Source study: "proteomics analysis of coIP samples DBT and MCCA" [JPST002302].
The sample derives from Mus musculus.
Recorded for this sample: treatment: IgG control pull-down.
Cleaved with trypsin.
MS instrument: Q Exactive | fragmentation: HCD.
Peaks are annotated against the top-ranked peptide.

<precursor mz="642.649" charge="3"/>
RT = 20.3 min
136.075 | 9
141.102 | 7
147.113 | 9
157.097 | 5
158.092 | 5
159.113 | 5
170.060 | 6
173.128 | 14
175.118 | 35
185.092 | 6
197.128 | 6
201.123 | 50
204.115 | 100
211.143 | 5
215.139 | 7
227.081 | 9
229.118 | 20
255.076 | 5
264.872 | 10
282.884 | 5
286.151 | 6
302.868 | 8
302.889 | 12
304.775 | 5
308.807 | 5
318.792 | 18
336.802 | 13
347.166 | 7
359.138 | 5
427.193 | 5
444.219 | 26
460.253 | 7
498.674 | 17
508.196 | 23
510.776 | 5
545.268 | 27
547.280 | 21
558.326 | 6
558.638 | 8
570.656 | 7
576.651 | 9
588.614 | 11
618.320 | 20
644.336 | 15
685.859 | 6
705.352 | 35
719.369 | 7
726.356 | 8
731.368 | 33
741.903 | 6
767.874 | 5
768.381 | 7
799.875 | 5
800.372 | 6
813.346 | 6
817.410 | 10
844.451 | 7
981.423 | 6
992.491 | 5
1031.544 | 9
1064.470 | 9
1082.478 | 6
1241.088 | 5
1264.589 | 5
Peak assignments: nothing assigned
Leading candidate: no peptide assigned